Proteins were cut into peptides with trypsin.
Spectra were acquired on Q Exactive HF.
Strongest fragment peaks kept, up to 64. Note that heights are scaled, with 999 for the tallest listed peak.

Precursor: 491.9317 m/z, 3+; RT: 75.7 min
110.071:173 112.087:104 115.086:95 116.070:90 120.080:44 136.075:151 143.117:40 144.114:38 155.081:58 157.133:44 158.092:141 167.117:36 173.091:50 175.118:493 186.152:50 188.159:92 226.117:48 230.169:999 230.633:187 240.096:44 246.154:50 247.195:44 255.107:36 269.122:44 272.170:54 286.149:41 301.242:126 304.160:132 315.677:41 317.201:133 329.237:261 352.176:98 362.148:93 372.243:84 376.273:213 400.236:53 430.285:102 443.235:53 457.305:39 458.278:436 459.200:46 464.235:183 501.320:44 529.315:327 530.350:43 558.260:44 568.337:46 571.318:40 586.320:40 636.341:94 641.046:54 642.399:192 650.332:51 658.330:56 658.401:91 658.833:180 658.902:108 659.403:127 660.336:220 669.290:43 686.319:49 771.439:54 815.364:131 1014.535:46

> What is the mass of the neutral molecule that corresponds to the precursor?
Subtract 1.00728 from the m/z and multiply the result by 3: 1472.773 Da.

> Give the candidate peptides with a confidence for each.
[TMT6plex]-VEALEQDRER
Estimated probability: 0.99
Not ruled out: none in contention

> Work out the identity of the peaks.
112.087 immonium R-NH3; 158.092 y1-NH3; 175.118 y1; 230.169 cleaved tag; 230.633 y3^2; 286.149 y2-H2O; 301.242 a1; 304.160 y2; 329.237 b1; 352.176 y5^2; 430.285 a2; 443.235 y3-NH3; 458.278 b2; 464.235 y7-H2O^2; 501.320 a3; 529.315 b3; 558.260 y4-NH3; 642.399 b4; 650.332 b9^2; 686.319 y5-NH3; 771.439 b5; 815.364 y6-NH3

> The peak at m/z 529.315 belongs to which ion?
The annotation at m/z 529.315 is b3, which stands for the first 3 residues (VEA), charge 1+.

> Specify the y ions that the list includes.
y1, y2, y3 and y5.

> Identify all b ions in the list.
b1, b2, b3, b4, b5 and b9.